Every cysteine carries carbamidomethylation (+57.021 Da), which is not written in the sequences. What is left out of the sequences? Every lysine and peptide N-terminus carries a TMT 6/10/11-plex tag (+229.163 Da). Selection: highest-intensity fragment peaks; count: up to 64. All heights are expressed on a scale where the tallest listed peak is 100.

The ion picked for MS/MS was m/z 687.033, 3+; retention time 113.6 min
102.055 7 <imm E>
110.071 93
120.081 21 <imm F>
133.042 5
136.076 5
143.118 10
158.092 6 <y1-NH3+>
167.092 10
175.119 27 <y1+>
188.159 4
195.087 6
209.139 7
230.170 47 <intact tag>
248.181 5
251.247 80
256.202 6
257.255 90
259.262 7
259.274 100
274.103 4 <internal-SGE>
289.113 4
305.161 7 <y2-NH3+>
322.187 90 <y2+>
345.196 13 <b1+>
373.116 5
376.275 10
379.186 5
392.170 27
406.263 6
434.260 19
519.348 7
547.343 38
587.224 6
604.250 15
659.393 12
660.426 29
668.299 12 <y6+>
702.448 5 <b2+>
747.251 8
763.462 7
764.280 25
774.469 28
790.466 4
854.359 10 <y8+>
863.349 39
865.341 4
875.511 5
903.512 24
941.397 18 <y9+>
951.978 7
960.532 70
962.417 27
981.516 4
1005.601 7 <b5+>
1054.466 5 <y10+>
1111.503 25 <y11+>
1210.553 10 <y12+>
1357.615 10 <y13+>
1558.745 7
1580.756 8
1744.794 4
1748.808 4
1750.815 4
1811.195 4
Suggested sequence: DKFVGLSGESSGDFR, confident, 99%
Modifications: only the fixed ones
Intensity explained: 27%
Bond coverage: 10 of 14
Protein match: ENTH domain-containing protein (MGAL_10B092341A, A0A8B6GQZ1)
Residues: 159-173
Organism: Mytilus galloprovincialis
Observed mass: 2058.077 Da
Likely also present: GFLLNEGHVVCPDCGR/3 at m/z 687.01, with 392.170 y3+, 434.260 b2+, 547.343 b3+, 604.250 y5+, 660.426 b4+, 764.280 y6+, 774.469 b5+, 863.349 y7+, 903.512 b6+, 960.532 b7+, 962.417 y8+

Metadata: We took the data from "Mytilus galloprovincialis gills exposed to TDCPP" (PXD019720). The analysed material came from Mytilus galloprovincialis. Recorded for this sample: run type: fraction series; material: gills; mixed conditions: control, solvent control (acetone) and TDCPP 10 µg/L at 7 and 28 days; extract: high pH reversed-phase peptide fraction; fraction: fraction 5. Peptides were generated by digestion with trypsin. Run on LTQ Orbitrap Elite.